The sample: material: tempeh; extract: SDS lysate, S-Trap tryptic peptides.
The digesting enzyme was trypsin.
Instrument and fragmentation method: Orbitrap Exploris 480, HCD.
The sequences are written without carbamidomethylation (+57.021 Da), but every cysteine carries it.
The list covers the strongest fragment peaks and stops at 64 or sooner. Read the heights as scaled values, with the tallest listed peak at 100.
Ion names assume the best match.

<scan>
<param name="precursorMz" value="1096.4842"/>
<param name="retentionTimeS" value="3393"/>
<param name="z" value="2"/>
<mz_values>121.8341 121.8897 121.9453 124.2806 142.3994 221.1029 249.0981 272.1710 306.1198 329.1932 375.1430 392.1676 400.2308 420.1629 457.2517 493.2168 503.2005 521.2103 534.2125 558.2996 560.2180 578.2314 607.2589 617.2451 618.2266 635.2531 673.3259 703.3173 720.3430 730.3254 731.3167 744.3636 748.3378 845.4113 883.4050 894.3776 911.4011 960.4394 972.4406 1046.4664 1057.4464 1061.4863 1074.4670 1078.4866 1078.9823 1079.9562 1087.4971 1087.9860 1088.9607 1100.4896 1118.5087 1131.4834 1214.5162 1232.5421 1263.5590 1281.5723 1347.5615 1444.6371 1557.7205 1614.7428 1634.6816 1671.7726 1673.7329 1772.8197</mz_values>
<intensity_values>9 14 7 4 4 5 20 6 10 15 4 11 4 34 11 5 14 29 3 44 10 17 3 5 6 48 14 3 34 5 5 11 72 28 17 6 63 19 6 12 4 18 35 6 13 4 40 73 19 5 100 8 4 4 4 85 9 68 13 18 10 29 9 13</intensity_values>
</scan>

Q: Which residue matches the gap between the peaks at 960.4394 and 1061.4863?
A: It works out to 101.0469, which fits threonine (T) (residue mass 101.0477).

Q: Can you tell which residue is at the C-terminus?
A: The residue is arginine (R).

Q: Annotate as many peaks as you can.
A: 221.1029 [a2], 249.0981 [b2], 272.1710 [y2], 306.1198 [b3], 329.1932 [y3], 392.1676 [a4], 400.2308 [y4], 420.1629 [b4], 457.2517 [y5], 493.2168 [a5], 503.2005 [b5-18], 521.2103 [b5], 558.2996 [y6], 560.2180 [b6-18], 578.2314 [b6], 607.2589 [a7], 617.2451 [b7-18], 618.2266 [b7-17], 635.2531 [b7], 673.3259 [y7], 720.3430 [a8], 730.3254 [b8-18], 731.3167 [b8-17], 744.3636 [y8], 748.3378 [b8], 845.4113 [y9], 883.4050 [a9], 894.3776 [b9-17], 911.4011 [b9], 960.4394 [y10], 972.4406 [y20^2], 1046.4664 [a10], 1057.4464 [b10-17], 1061.4863 [y11], 1074.4670 [b10], 1100.4896 [y12-18], 1118.5087 [y12], 1131.4834 [b11], 1214.5162 [b12-18], 1232.5421 [b12], 1263.5590 [y13-18], 1281.5723 [y13], 1347.5615 [b13], 1444.6371 [y14], 1557.7205 [y15], 1614.7428 [y16], 1634.6816 [b16], 1671.7726 [y17], 1772.8197 [y18]

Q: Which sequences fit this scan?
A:
#1 (pyro)-QHGNTGGLYYGTDTADTGAGPR (0.99)